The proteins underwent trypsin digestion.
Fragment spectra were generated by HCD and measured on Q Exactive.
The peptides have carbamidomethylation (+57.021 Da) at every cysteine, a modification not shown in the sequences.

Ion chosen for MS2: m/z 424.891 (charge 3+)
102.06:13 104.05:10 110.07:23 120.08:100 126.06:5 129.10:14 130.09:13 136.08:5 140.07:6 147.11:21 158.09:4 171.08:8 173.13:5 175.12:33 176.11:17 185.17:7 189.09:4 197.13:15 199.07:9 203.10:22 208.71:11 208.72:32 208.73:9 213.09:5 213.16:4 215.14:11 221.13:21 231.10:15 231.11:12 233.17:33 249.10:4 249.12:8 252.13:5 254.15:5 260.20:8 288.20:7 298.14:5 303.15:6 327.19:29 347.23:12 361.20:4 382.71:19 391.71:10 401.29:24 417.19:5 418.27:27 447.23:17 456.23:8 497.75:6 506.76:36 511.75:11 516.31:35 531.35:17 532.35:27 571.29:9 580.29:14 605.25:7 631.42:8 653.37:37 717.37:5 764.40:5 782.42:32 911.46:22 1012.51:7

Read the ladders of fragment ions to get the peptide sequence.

The neutral mass is 1271.651 Da for the 3+ precursor at m/z 424.891.

The y series is read from the C-terminus and starts from water plus a proton (19.018):
y1 175.12: +156.10 = R
y2 288.20: +113.08 = L/I
y3 401.29: +113.09 = L/I
y4 516.31: +115.02 = D
y5 653.37: +137.06 = H
y6 782.42: +129.05 = E
y7 911.46: +129.04 = E
y8 1012.51: +101.05 = T
From the end of the y ladder to the whole peptide (MH+): 260.15 = tentatively F + L/I, order unknown

These steps get as far as (260.15 Da)TEEHDLLR, leaving the gaps open. L = Leu or Ile.

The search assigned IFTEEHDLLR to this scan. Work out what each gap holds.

260.15 Da is IF, whose residues add up to 260.152.
Peptide mass: 1271.651 Da (calculated).

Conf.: 99%
Peak annotations: y1 175.12; y2 288.20; y3 401.29; y4 516.31; y5 653.37; y5²⁺ 327.19; y6 782.42; y6²⁺ 391.71; y7 911.46; y7²⁺ 456.23; y8 1012.51; y8²⁺ 506.76; y9²⁺ 580.29; y1-NH3 158.09; y6-H2O 764.40; y6-H2O²⁺ 382.71; y7-H2O²⁺ 447.23; y8-H2O²⁺ 497.75; y9-H2O²⁺ 571.29; a2 233.17; int TE-CO 203.10; int TE-H2O 213.09; int FT-CO 221.13; int TE 231.10; int FT-H2O 231.11; int FT 249.12; E immonium 102.06; H immonium 110.07; F immonium 120.08